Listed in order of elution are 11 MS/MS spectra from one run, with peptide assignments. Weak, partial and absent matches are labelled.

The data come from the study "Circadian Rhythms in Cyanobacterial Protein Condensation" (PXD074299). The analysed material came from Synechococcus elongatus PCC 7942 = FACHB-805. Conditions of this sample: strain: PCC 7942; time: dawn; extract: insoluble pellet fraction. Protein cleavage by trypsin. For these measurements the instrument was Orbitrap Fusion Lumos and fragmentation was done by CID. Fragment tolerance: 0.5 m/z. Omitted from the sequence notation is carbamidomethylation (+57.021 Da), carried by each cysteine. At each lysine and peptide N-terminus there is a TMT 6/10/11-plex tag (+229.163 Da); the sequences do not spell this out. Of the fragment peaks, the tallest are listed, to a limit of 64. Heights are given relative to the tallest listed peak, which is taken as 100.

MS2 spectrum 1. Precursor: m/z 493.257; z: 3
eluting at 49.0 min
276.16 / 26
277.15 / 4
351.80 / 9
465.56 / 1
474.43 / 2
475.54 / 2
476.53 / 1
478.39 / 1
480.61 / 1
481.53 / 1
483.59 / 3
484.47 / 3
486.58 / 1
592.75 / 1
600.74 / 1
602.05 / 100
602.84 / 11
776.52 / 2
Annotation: y2 at 276.16, b4²⁺ at 351.80, b9²⁺ at 602.05
Top hit: SRNDQVGTDTR
Match confidence: 0.90
Precursor neutral mass: 1476.749 Da

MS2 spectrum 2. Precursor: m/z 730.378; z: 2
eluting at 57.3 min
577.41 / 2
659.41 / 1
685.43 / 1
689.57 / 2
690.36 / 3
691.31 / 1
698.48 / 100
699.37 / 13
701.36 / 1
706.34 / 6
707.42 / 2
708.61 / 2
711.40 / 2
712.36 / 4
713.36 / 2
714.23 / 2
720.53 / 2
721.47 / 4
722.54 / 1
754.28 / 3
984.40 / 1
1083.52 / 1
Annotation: y5 at 706.34, y5 M+1 at 707.42, precursor-H2O²⁺ at 721.47, b4 at 754.28
Top hit: M[Oxidation]VYDEGGSK
Match confidence: 0.90
Precursor neutral mass: 1458.741 Da

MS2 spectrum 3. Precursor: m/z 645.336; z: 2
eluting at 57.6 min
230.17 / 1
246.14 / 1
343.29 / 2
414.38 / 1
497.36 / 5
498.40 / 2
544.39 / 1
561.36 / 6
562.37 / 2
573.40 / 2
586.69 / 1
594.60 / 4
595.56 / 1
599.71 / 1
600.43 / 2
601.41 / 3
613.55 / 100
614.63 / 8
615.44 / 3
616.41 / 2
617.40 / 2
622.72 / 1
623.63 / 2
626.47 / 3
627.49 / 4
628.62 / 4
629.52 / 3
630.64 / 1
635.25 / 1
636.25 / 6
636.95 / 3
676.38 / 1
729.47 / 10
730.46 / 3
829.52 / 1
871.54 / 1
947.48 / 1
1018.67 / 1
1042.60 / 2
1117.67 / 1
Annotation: y5 at 561.36, y5 M+1 at 562.37, precursor-H2O²⁺ at 636.25, b5 at 729.47, b5 M+1 at 730.46
Top hit: LAAEDAAM[Oxidation]PR
Match confidence: 0.90
Precursor neutral mass: 1288.657 Da

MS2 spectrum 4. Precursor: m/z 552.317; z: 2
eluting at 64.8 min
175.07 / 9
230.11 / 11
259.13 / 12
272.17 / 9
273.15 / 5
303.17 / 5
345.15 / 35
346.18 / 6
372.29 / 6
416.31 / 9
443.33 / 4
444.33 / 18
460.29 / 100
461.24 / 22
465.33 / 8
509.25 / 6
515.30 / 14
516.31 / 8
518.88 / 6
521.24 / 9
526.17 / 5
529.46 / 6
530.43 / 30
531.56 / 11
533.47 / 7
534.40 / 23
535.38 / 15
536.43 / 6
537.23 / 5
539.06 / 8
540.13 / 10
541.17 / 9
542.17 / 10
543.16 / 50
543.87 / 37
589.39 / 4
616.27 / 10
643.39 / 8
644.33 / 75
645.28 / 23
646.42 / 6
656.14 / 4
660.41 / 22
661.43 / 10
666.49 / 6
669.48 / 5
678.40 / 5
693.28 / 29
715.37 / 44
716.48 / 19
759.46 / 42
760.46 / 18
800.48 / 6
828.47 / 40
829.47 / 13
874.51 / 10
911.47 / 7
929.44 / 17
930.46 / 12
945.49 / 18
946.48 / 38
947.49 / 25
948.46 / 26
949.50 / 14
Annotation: y1 at 175.07, y2-NH3 at 259.13, b1 at 345.15, y3-NH3 at 372.29, a2 at 416.31, y4-NH3 at 443.33, b2 at 444.33, y4 at 460.29, y4 M+1 at 461.24, b3 at 515.30, precursor-H2O²⁺ at 543.16, y5 at 589.39, b4 at 644.33, b4 M+1 at 645.28, y6 at 660.41, y6 M+1 at 661.43, b5 at 715.37, b5 M+1 at 716.48, y7 at 759.46, y7 M+1 at 760.46, a6 at 800.48, b6 at 828.47, b6 M+1 at 829.47, b7-H2O at 911.47, b7 at 929.44, b7 M+1 at 930.46
Top hit: DVAEALTR
Match confidence: 0.99
Precursor neutral mass: 1102.619 Da

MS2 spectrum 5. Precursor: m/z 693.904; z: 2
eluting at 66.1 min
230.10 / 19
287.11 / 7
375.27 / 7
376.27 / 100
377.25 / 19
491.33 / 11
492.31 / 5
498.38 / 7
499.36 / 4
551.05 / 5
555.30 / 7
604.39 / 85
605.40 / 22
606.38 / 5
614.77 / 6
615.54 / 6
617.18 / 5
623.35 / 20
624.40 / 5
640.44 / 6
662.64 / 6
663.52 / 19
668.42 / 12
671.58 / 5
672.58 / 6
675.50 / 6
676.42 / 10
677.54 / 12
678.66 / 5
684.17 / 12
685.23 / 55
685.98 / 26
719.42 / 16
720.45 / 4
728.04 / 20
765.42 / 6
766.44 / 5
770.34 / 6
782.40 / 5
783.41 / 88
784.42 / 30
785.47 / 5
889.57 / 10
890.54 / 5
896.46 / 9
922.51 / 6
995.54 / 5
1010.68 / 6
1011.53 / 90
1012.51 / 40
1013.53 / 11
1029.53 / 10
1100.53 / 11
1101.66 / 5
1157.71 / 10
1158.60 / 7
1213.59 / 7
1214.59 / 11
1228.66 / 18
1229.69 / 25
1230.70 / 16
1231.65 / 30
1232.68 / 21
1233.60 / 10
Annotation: b1 at 287.11, y1 at 376.27, y1 M+1 at 377.25, y2 at 491.33, y2 M+1 at 492.31, b3 at 498.38, y8²⁺ at 551.05, b4 at 555.30, y3 at 604.39, y3 M+1 at 605.40, a5 at 640.44, b5 at 668.42, precursor-H2O²⁺ at 685.23, y4 at 719.42, y4 M+1 at 720.45, b6-H2O at 765.42, b6 at 783.41, b6 M+1 at 784.42, y6 at 889.57, y6 M+1 at 890.54, b7 at 896.46, b8 at 1011.53, b8 M+1 at 1012.51, y8 at 1100.53, y8 M+1 at 1101.66
Top hit: GPNGLDLDK
Match confidence: 0.99
Precursor neutral mass: 1385.793 Da

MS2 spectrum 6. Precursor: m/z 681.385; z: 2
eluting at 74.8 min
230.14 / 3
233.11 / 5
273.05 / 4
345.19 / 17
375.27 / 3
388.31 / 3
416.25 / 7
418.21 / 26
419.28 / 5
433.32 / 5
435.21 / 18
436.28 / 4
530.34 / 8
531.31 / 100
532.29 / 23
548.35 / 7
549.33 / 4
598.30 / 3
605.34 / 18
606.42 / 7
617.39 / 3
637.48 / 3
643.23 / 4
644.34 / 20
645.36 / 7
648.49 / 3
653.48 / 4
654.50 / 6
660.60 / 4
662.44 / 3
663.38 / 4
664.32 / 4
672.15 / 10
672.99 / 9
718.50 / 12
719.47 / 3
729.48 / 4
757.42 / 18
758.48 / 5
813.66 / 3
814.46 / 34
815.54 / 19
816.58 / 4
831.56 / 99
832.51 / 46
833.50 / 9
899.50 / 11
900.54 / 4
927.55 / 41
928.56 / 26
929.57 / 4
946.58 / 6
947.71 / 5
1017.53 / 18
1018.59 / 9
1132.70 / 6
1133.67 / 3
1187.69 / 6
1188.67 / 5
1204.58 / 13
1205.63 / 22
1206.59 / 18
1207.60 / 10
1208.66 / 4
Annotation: b1 at 345.19, a2 at 388.31, b2 at 416.25, y3-NH3 at 418.21, y3-NH3 M+1 at 419.28, y3 at 435.21, y3 M+1 at 436.28, y4-H2O at 530.34, b3 at 531.31, b3 M+1 at 532.29, y4 at 548.35, y5 at 605.34, y5 M+1 at 606.42, b4 at 644.34, b4 M+1 at 645.36, precursor-H2O²⁺ at 672.15, y6 at 718.50, y6 M+1 at 719.47, a5 at 729.48, b5 at 757.42, b5 M+1 at 758.48, b6 at 814.46, b6 M+1 at 815.54, y7 at 831.56, y7 M+1 at 832.51, a7 at 899.50, b7 at 927.55, y8 at 946.58, y8 M+1 at 947.71, y9 at 1017.53, y9 M+1 at 1018.59, b9 at 1187.69, b9 M+1 at 1188.67
Top hit: DADLIGIPYR
Match confidence: 0.99
Precursor neutral mass: 1360.755 Da

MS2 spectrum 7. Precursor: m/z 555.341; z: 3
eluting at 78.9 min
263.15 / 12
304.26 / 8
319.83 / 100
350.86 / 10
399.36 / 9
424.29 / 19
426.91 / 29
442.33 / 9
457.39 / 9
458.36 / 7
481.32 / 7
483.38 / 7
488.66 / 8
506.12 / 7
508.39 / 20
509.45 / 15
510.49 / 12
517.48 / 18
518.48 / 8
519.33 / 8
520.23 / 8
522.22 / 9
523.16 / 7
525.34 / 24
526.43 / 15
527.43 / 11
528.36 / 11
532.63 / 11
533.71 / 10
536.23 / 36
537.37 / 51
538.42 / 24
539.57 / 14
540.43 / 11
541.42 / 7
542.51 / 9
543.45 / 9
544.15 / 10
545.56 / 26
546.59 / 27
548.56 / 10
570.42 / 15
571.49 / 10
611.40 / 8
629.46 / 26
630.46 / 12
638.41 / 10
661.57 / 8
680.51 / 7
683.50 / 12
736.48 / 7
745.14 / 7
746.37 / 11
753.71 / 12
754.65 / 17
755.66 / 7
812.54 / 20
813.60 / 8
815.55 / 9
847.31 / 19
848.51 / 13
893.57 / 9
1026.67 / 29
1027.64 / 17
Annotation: y5²⁺ at 319.83, y7²⁺ at 426.91, b3 at 457.39, y4 at 525.34, b4 at 570.42, y5 at 638.41, y12²⁺ at 661.57, b5 at 683.50, b6 at 812.54, b6 M+1 at 813.60, b7-H2O at 893.57, b8 at 1026.67, b8 M+1 at 1027.64
Top hit: IGGILEVDIPRPR
Match confidence: 0.99
Precursor neutral mass: 1663.001 Da

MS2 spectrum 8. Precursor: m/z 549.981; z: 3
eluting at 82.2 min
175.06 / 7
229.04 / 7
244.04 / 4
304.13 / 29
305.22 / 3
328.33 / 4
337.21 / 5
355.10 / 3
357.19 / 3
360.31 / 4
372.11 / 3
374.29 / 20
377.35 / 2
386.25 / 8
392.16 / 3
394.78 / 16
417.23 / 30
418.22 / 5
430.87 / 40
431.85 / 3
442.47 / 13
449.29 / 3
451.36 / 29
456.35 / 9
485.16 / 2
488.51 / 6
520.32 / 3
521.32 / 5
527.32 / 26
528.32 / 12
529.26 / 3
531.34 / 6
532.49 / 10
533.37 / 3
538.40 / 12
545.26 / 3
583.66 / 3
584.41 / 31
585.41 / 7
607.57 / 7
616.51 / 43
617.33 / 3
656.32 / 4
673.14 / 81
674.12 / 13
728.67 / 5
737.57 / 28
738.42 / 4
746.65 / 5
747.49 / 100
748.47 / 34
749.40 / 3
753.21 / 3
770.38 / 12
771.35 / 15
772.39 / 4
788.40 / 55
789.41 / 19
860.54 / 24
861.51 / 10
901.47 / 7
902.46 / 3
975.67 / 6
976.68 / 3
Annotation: y1 at 175.06, y2 at 304.13, y5²⁺ at 337.21, b5²⁺ at 374.29, y6²⁺ at 394.78, y3 at 417.23, y3 M+1 at 418.22, b6²⁺ at 430.87, y7-H2O²⁺ at 442.47, y7²⁺ at 451.36, b2 at 456.35, b3 at 527.32, y4 at 545.26, b4 at 584.41, b4 M+1 at 585.41, b9²⁺ at 616.51, y5-NH3 at 656.32, b10²⁺ at 673.14, b11²⁺ at 737.57, b5 at 747.49, b5 M+1 at 748.47, y6-H2O at 770.38, y6-NH3 at 771.35, y6-NH3 M+1 at 772.39, y6 at 788.40, y6 M+1 at 789.41, b6 at 860.54, b6 M+1 at 861.51, y7 at 901.47, y7 M+1 at 902.46, b7 at 975.67, b7 M+1 at 976.68
Top hit: LIAGYLDQQLER
Match confidence: 0.99
Precursor neutral mass: 1646.921 Da

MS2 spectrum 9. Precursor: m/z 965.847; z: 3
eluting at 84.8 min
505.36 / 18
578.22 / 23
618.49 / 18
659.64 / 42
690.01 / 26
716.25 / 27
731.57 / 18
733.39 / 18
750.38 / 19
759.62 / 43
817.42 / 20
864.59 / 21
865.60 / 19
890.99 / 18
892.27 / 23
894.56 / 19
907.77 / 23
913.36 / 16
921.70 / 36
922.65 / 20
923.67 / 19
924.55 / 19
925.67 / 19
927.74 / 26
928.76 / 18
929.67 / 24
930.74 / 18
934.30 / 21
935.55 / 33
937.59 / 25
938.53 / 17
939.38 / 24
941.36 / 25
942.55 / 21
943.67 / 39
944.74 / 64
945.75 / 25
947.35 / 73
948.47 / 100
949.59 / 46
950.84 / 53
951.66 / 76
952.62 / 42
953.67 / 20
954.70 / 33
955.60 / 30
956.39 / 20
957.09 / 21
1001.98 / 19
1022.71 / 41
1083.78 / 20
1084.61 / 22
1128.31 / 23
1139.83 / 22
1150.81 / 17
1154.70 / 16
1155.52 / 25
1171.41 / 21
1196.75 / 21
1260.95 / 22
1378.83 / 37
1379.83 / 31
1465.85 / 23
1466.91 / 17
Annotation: y2 at 505.36, y3 at 618.49, b11²⁺ at 659.64, y10²⁺ at 690.01, b12²⁺ at 716.25, y4 at 731.57, y11²⁺ at 733.39, b6-H2O or b13-H2O²⁺ at 750.38, b13²⁺ at 759.62, y5 at 894.56, b16²⁺ at 937.59, y6 at 951.66, y6 M+1 at 952.62, b18²⁺ at 1001.98, y7 at 1022.71, b20²⁺ at 1139.83, y19²⁺ at 1150.81, b10 at 1154.70, b22²⁺ at 1260.95, y10 at 1378.83, y10 M+1 at 1379.83, y11 at 1465.85, y11 M+1 at 1466.91
Top hit: AHASTAGVTEYLSPCVAGYLLEK
Match confidence: 0.99
Precursor neutral mass: 2894.519 Da

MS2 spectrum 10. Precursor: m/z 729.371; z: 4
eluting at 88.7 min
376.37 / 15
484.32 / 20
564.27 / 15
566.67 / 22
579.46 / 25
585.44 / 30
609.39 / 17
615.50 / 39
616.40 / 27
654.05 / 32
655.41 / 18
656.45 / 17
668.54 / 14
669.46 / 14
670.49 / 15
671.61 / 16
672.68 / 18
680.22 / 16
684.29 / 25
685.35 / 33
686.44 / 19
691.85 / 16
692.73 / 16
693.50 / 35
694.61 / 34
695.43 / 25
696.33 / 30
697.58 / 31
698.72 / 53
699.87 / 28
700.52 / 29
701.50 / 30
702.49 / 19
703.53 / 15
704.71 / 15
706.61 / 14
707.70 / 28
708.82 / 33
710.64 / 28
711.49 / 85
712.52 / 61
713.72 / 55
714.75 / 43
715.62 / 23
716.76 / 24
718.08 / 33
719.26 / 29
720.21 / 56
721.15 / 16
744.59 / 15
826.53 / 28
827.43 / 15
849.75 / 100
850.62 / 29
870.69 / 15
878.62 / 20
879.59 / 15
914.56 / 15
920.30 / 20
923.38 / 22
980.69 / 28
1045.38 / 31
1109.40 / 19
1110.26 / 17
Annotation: b3 at 585.44, y12²⁺ at 744.59, b5 at 826.53, b5 M+1 at 827.43, y14²⁺ at 849.75, y15²⁺ at 923.38, y16²⁺ at 980.69, y17²⁺ at 1045.38, y18²⁺ at 1109.40
Top hit: LNQLQEDM[Oxidation]PLVYDWLQHAQATR
Match confidence: 0.45
Precursor neutral mass: 2913.455 Da

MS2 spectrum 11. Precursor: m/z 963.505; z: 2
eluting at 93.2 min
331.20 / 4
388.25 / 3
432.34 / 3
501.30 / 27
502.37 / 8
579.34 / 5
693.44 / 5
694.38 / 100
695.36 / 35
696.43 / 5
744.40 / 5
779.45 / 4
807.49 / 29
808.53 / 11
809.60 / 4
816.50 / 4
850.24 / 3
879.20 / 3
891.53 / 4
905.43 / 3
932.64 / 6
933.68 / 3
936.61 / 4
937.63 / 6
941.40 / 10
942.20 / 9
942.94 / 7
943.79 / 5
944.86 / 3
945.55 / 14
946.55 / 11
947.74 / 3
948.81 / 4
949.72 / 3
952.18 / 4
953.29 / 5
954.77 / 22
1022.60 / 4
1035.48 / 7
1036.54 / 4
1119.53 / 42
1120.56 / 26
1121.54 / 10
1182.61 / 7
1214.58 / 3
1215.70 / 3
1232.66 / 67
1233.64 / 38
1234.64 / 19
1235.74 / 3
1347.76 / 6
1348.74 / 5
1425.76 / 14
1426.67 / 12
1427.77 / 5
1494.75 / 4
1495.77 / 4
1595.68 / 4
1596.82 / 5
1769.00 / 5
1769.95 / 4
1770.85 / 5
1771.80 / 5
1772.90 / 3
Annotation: b1 at 331.20, y4 at 388.25, b2 at 432.34, y5 at 501.30, y5 M+1 at 502.37, b3 at 579.34, b4 at 694.38, b4 M+1 at 695.36, y8 at 744.40, a5 at 779.45, b5 at 807.49, b5 M+1 at 808.53, y9 at 891.53, precursor-H2O²⁺ at 954.77, y10 at 1022.60, b7 at 1035.48, b7 M+1 at 1036.54, y11 at 1119.53, y11 M+1 at 1120.56, b8 at 1182.61, y12-H2O at 1214.58, y12-NH3 at 1215.70, y12 at 1232.66, y12 M+1 at 1233.64, y13 at 1347.76, y13 M+1 at 1348.74, b11 at 1425.76, b11 M+1 at 1426.67, y14 at 1494.75, y14 M+1 at 1495.77, y15 at 1595.68
Top hit: TTFDLPMFGADLVGGR
Match confidence: 0.99
Precursor neutral mass: 1924.995 Da